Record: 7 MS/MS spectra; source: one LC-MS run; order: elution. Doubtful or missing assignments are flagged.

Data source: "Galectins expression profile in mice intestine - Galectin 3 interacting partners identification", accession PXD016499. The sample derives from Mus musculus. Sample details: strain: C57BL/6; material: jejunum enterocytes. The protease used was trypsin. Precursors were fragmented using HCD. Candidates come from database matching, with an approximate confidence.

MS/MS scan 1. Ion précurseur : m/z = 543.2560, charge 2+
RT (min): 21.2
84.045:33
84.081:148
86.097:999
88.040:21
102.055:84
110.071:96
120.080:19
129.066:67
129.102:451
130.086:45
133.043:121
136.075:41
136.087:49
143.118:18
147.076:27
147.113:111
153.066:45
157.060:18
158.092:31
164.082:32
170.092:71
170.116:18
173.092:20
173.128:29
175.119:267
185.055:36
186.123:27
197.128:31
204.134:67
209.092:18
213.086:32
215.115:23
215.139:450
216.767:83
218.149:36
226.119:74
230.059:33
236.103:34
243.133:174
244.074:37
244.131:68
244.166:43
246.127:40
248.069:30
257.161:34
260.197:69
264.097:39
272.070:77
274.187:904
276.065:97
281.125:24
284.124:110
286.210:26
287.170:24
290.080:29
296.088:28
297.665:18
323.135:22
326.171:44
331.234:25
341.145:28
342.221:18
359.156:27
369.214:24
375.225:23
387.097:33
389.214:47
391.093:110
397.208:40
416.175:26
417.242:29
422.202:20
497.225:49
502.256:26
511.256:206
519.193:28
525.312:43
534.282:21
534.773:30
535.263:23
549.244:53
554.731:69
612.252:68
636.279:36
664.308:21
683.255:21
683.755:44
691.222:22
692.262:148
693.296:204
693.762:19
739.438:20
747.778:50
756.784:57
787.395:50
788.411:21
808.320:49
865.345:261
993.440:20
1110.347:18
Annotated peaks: 86.10 (Imm-L/I), 129.10 (y1-H2O), 865.35 (b8-NH3), 511.26 (precursor-CH4SO++), 84.08 (Imm-K-NH3), 147.11 (y1), 110.07 (Imm-H), 102.06 (Imm-E), 204.13 (y2), 136.09 (a1), 130.09 (y1-NH3), 84.05 (Imm-E-H2O), 164.08 (b1), 186.12 (y2-H2O), 287.17 (y3-CH4SO), 535.26 (b5), 664.31 (b6), 422.20 (y4)
ID: (+26.02)-HGSNLEAM(+15.99)GK
P(correct): 30%
Competing matches: none found

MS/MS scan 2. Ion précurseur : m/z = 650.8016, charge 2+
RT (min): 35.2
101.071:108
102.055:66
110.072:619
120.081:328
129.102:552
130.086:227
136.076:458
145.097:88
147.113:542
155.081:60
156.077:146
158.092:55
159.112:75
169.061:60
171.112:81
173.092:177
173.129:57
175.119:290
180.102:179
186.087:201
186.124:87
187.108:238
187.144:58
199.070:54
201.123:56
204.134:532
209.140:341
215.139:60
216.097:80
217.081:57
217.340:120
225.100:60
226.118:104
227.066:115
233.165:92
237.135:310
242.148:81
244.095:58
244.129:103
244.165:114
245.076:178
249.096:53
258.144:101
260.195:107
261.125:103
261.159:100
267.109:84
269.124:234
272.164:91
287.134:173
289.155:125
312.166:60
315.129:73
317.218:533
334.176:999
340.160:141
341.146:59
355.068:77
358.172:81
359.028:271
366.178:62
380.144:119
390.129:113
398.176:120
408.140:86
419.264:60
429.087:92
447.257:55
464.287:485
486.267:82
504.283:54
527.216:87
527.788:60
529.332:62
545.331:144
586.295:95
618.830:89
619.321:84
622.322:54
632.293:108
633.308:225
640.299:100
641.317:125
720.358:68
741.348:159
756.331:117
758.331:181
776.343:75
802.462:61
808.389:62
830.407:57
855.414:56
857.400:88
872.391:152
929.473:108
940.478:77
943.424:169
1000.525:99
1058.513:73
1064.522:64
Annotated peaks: 110.07 (Imm-H), 269.12 (b3-H2O), 186.09 (b2), 287.13 (b3), 943.42 (y8), 741.35 (y6), 872.39 (y7), 156.08 (y1), 340.16 (b4-H2O), 398.18 (y3), 101.07 (Imm-Q), 640.30 (y5), 527.22 (y4), 267.11 (y2-NH3), 358.17 (b4), 102.06 (Imm-E), 169.06 (b2-NH3), 341.15 (b4-NH3), 158.09 (a2)
ID: ANTAAMTLENQH
P(correct): 99%
Competing matches: none found
Modifications: none | Elemental formula: C52H85N17O20S | Share of listed intensity explained: 19% | Species: Mus musculus | Peptide ends: one end was not made by the enzyme | Residues the ladder does not order: A1-N2, N10-Q11

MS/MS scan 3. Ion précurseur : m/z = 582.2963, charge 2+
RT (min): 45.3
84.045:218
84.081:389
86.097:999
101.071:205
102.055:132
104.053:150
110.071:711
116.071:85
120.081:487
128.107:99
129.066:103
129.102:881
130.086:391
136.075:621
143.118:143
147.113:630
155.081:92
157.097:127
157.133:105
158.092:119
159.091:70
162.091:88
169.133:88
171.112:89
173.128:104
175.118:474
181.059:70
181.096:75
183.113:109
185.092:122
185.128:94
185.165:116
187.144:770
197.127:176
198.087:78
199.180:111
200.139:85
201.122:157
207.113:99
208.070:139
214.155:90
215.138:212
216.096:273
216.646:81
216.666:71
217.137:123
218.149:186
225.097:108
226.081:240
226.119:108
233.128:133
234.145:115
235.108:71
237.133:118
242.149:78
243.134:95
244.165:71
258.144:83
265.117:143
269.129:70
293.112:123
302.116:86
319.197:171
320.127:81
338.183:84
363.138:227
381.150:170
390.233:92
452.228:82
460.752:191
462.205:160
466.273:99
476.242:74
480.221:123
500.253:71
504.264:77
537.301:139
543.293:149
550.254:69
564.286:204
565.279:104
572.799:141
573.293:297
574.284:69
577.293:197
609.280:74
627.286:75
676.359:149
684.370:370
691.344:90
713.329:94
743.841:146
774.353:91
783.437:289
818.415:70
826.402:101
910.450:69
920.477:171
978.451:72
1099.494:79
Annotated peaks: 129.10 (y1-H2O), 110.07 (Imm-H), 147.11 (y1), 120.08 (Imm-F), 130.09 (y1-NH3), 84.08 (Imm-K-NH3), 684.37 (y6), 573.29 (precursor-H2O++), 783.44 (y7), 216.10 (a2), 226.08 (b2-H2O), 363.14 (b3-H2O), 460.75 (y8++), 218.15 (y2), 319.20 (y3), 381.15 (b3), 462.21 (b4-H2O), 201.12 (y2-NH3), 537.30 (y5), 480.22 (b4), 129.07 (a1), 390.23 (y4), 774.35 (b6), 200.14 (y2-H2O), 504.26 (y9++), 627.29 (b5), 609.28 (b5-H2O)
ID: (+42.01)-NSHVFFATAK
P(correct): 90%
Competing matches: none found
Modifications: acetylation on the N-terminus | Elemental formula: C54H78N14O15 | Share of listed intensity explained: 40% | Species: Mus musculus | Residues the ladder does not order: none

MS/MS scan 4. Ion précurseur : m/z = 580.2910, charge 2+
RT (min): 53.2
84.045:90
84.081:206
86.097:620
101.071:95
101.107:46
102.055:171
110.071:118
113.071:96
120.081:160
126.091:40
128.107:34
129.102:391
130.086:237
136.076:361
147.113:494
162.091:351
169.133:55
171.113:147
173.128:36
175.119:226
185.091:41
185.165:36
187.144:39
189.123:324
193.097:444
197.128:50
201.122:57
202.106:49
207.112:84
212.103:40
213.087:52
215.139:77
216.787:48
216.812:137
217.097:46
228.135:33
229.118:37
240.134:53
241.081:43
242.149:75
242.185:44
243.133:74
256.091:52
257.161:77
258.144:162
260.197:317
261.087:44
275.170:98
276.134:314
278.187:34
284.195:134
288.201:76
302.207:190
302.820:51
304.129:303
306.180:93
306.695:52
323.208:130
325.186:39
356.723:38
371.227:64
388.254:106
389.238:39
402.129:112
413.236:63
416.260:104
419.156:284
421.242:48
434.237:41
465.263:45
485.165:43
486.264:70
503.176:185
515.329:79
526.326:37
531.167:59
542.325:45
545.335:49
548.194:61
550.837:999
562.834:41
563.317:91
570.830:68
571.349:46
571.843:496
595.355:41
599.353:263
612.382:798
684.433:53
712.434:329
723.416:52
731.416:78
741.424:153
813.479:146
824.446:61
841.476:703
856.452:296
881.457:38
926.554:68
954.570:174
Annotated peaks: 612.38 (y5), 86.10 (Imm-L/I), 136.08 (Imm-Y), 162.09 (a1), 276.13 (a2), 304.13 (b2), 856.45 (y7), 419.16 (b3), 175.12 (y1), 102.06 (Imm-E), 741.42 (y6), 402.13 (b3-NH3), 416.26 (y3), 101.07 (Imm-Q), 84.05 (Imm-E-H2O), 515.33 (y4), 288.20 (y2), 548.19 (b4), 531.17 (b4-NH3), 306.70 (y5++), 723.42 (y6-H2O), 595.36 (y5-NH3), 325.19 (internal PVQ)
ID: (+26.02)-YNDEPVQIR
P(correct): 85%
Competing matches: none found
Modifications: an acetaldehyde adduct on the N-terminus | Share of listed intensity explained: 32% | Species: Mus musculus | Residues the ladder does not order: Y1-N2

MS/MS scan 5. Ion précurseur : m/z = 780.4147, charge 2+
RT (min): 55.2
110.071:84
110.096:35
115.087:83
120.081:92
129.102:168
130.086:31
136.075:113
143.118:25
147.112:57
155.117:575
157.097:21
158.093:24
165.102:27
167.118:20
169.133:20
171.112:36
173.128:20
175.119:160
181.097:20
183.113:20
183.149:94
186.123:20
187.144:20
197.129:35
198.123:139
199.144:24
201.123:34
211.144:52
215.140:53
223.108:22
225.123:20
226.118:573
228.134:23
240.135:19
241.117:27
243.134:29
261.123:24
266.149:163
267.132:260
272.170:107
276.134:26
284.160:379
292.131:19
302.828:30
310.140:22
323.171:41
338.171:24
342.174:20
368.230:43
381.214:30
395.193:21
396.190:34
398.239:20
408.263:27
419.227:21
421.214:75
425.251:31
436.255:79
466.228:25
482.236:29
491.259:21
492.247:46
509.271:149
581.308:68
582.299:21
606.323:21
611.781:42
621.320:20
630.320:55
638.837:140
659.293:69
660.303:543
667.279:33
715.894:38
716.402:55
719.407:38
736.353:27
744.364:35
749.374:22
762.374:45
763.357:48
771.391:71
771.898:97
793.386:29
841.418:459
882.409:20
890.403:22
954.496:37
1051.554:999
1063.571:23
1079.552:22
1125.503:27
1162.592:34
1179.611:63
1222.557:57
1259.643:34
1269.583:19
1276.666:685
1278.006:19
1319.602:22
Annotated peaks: 1051.55 (y9), 1276.67 (y11), 226.12 (internal PQ), 841.42 (y7), 284.16 (b2), 267.13 (b2-NH3), 266.15 (b2-H2O), 175.12 (y1), 509.27 (b4), 638.84 (y11++), 198.12 (internal PQ-CO), 136.08 (Imm-Y), 771.90 (precursor-NH3++), 183.15 (internal PI-CO), 436.26 (internal PQPI), 421.21 (y7++), 581.31 (y5), 1179.61 (y10), 630.32 (y11-NH3++), 211.14 (internal PI), 492.25 (b4-NH3), 323.17 (internal PQP), 719.41 (b6), 954.50 (y8), 744.36 (y6), 1162.59 (y10-NH3), 1259.64 (y11-NH3), 381.21 (b3), 482.24 (y4), 158.09 (y1-NH3), 261.12 (internal PY), 491.26 (b4-H2O), 606.32 (b5)
ID: (+26.02)-EKPQPIPYVYGSR
P(correct): 60%
Competing matches: none found

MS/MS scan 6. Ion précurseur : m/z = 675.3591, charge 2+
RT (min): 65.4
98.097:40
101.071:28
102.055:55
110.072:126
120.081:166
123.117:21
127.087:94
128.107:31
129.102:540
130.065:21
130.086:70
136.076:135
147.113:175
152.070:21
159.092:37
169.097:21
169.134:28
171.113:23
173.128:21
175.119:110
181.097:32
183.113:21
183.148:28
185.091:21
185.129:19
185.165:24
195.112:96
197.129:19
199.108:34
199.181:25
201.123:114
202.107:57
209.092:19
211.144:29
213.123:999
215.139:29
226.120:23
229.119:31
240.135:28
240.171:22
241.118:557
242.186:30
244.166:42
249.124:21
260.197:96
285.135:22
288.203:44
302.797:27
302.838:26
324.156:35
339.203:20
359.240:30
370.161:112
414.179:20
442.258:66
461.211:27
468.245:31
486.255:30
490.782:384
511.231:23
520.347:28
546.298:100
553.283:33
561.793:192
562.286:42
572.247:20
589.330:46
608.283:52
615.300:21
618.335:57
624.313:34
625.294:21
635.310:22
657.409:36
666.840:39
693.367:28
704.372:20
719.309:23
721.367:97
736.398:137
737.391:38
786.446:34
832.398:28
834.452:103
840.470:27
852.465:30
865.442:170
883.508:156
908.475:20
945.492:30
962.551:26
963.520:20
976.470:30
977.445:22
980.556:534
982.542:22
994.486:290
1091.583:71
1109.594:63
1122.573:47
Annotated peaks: 213.12 (a2), 241.12 (b2), 129.10 (y1-H2O), 980.56 (y8), 490.78 (y8++), 147.11 (y1), 120.08 (Imm-F), 883.51 (y7), 110.07 (Imm-H), 201.12 (internal VE-CO), 370.16 (b3), 546.30 (y9-H2O++), 721.37 (internal PPEHFI), 195.11 (internal PP), 260.20 (y2), 1091.58 (y9-H2O), 130.09 (y1-NH3), 442.26 (y7++), 1109.59 (y9), 102.06 (Imm-E), 608.28 (internal PPEHF), 666.84 (precursor-NH3++), 657.41 (y5), 324.16 (internal EPP), 624.31 (internal PEHFI), 786.45 (y6), 229.12 (internal VE), 242.19 (y2-H2O), 520.35 (y4), 461.21 (internal PPEH), 962.55 (y8-H2O), 511.23 (internal PEHF), 977.45 (b8), 285.14 (internal HF), 414.18 (internal EHF), 963.52 (y8-NH3)
ID: (+26.02)-DVEPPEHFILK
P(correct): 75%
Competing matches: none found

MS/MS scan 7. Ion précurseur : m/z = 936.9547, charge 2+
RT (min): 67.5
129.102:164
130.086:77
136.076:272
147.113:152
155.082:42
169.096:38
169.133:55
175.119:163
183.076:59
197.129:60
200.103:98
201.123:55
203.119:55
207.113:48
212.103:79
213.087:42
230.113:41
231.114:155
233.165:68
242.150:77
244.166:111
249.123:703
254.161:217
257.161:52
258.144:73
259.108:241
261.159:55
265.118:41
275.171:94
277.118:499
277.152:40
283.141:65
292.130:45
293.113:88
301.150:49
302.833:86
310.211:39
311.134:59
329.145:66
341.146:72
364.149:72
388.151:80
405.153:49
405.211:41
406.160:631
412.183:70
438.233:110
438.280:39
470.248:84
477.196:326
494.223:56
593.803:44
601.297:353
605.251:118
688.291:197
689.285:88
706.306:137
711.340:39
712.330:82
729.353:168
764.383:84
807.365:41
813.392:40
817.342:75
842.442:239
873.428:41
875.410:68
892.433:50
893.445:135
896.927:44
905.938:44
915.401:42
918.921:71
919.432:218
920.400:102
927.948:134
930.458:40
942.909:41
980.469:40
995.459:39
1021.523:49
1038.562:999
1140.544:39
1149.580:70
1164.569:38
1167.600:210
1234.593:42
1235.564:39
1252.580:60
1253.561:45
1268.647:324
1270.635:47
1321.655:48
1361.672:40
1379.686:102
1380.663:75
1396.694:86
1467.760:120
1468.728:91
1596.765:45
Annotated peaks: 1038.56 (y8), 249.12 (a2), 406.16 (b3), 277.12 (b2), 601.30 (y4), 477.20 (b4), 1268.65 (y10), 136.08 (Imm-Y), 259.11 (b2-H2O), 842.44 (y6), 1167.60 (y9), 688.29 (b6-H2O), 729.35 (y5), 129.10 (y1-H2O), 147.11 (y1), 706.31 (b6), 927.95 (precursor-H2O++), 1467.76 (y12), 605.25 (b5), 438.23 (y3), 1379.69 (y11-NH3), 200.10 (internal AQ), 275.17 (y2), 689.29 (b6-NH3), 293.11 (internal YE), 1396.69 (y11), 712.33 (y5-NH3), 388.15 (b3-H2O), 212.10 (internal QT-H2O), 242.15 (internal LQ), 130.09 (y1-NH3), 817.34 (b7-H2O), 258.14 (y2-NH3), 364.15 (internal YEA), 1149.58 (y9-H2O), 329.15 (internal EAQ), 283.14 (internal AQT-H2O), 197.13 (internal PV), 311.13 (internal EAQ-H2O), 169.13 (internal PV-CO), 257.16 (y2-H2O), 1021.52 (y8-NH3), 301.15 (internal AQT), 1596.77 (y13), 292.13 (internal QY), 265.12 (internal YE-CO), 405.21 (internal LQY), 230.11 (internal QT), 310.21 (internal PVL)
ID: (+42.01)-AYEAQTEPVLQYYQK
P(correct): 80%
Competing matches: none found